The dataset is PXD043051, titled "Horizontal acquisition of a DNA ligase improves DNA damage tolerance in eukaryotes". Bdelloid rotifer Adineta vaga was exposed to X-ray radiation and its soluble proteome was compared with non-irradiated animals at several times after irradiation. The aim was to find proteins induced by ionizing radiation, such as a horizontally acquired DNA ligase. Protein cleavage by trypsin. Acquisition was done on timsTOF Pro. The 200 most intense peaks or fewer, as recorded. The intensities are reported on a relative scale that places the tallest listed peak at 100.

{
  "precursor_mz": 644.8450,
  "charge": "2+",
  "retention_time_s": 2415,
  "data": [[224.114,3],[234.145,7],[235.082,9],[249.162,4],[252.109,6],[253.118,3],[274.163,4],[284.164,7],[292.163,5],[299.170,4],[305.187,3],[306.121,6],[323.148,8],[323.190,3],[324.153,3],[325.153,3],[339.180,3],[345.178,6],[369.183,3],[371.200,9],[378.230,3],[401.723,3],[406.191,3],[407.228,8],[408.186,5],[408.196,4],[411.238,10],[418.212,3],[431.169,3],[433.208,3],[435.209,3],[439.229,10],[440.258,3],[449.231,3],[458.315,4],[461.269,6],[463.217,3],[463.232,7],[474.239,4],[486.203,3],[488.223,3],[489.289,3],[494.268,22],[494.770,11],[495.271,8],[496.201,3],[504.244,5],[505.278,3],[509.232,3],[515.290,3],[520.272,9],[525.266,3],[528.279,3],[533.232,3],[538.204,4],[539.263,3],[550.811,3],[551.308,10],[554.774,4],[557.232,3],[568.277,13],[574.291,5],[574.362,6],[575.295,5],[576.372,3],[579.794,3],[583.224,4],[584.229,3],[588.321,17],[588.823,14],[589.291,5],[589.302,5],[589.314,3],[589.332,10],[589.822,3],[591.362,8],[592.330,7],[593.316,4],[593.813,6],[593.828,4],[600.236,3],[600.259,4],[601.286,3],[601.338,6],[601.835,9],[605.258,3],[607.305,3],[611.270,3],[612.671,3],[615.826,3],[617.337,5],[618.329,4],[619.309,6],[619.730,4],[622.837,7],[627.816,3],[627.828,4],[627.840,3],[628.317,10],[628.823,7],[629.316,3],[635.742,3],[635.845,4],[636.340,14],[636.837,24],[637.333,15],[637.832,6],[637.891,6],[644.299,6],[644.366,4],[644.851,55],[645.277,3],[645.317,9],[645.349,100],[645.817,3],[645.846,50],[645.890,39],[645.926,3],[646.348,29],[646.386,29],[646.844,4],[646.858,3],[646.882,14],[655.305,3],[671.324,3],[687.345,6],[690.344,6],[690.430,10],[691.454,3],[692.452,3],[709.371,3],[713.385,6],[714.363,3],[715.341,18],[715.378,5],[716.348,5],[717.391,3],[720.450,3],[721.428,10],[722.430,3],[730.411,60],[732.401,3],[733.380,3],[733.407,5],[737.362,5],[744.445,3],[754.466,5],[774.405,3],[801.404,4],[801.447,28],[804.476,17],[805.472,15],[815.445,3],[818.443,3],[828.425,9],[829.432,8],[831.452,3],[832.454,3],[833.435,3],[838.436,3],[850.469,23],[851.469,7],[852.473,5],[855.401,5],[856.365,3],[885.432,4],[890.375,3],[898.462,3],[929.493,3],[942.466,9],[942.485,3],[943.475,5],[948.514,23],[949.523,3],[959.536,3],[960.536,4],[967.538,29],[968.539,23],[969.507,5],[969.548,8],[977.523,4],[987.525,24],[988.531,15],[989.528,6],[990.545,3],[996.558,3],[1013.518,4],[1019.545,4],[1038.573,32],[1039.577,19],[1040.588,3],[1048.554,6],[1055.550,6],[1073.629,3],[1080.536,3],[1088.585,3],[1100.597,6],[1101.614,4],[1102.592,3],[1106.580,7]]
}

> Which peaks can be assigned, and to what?
234.145  y2
461.269  y4
574.362  y5
721.428  y6
850.469  y7
987.525  y8
494.268  y8^2
1100.597  y9
550.811  y9^2
601.338  y10^2
439.229  b4
568.277  b5
715.341  b6
828.425  b7
942.466  b8
1055.550  b9
528.279  b9^2
832.454  y7-18
833.435  y7-17
969.507  y8-18
592.330  y10-18^2
284.164  b3-18
411.238  a4
687.345  a6
635.845  precursor-18^2
636.340  precursor-17^2
644.851  precursor^2
504.244  internal EFIN
494.770  y8^2 iso1
495.271  y8^2 iso2
601.835  y10^2 iso1
716.348  b6 iso1
722.430  y6 iso1
829.432  b7 iso1
851.469  y7 iso1
852.473  y7 iso2
943.475  b8 iso1
988.531  y8 iso1
989.528  y8 iso2

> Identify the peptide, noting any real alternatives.
  STIHEFINLSK: very high

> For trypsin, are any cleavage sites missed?
No missed sites.

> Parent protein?
Uncharacterized protein (EDS130_LOCUS10636, A0A814APS5, Adineta ricciae), residues 81 to 91; it is shared, with other genes numbering 2.

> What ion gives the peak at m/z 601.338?
m/z 601.338 corresponds to y10^2, i.e. the last 10 residues (TIHEFINLSK), charge 2+.

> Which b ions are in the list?
b4, b5, b6, b7, b8 and b9.